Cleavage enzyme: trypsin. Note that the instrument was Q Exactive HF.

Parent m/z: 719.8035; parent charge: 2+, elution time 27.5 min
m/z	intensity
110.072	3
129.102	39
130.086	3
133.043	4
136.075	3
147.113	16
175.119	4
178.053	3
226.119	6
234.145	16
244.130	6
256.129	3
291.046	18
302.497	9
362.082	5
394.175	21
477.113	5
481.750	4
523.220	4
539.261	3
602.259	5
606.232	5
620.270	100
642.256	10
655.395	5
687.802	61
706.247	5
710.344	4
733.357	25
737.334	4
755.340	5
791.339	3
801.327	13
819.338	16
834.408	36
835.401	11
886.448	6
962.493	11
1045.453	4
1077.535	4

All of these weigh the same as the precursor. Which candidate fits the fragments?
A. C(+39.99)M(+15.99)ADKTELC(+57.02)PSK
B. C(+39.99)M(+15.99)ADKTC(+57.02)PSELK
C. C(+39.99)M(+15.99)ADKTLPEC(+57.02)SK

C fits best.

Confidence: fairly high, 90%
Identified fragments:
129.102 → y1-H2O
130.086 → y1-NH3
133.043 → imm. C(cam)
147.113 → y1
234.145 → y2
244.130 → internal DK
291.046 → b2
362.082 → b3
394.175 → y3
477.113 → b4
481.750 → y8++
523.220 → y4
539.261 → y9++
602.259 → y5-H2O
620.270 → y5
642.256 → b6-CH4SO
687.802 → precursor-CH4SO++
706.247 → b6
733.357 → y6
755.340 → b7-CH4SO
791.339 → a7
801.327 → b7-H2O
819.338 → b7
834.408 → y7
962.493 → y8
1045.453 → b9
1077.535 → y9